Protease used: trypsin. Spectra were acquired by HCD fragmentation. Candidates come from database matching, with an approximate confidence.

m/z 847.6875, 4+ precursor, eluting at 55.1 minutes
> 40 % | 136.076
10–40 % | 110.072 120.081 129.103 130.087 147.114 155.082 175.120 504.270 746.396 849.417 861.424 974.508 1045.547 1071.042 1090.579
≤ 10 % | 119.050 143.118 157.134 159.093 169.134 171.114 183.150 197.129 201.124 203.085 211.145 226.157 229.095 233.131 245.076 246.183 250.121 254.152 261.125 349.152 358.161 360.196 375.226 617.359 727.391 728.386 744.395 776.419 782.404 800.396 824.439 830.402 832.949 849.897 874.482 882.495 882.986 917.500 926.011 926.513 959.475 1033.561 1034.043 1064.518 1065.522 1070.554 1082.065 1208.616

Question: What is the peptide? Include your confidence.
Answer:
1. YPVVVRFNKVNYANVSTNNYALDEIEEVK [0.99]

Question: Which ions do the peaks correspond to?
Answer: imm. F at 120.081 | y1-H2O at 129.103 | y1-NH3 at 130.087 | imm. Y at 136.076 | y1 at 147.114 | internal-PV-CO at 169.134 | internal-PV at 197.129 | internal-NN at 229.095 | a2 at 233.131 | y2 at 246.183 | b2 at 261.125 | internal-NYA at 349.152 | internal-LDE at 358.161 | b3 at 360.196 | y3 at 375.226 | y4 at 504.270 | y5 at 617.359 | b19(3+) at 727.391 | y6-H2O at 728.386 | y6 at 746.396 | b14-NH3(2+) at 824.439 | b14(2+) at 832.949 | y7 at 861.424 | b15(2+) at 882.495 | b16-NH3(2+) at 917.500 | b16(2+) at 926.011 | b16(2+) 13C at 926.513 | y8 at 974.508 | b18(2+) at 1033.561 | y9 at 1045.547 | b19-NH3(2+) at 1082.065 | b19(2+) at 1090.579 | y10 at 1208.616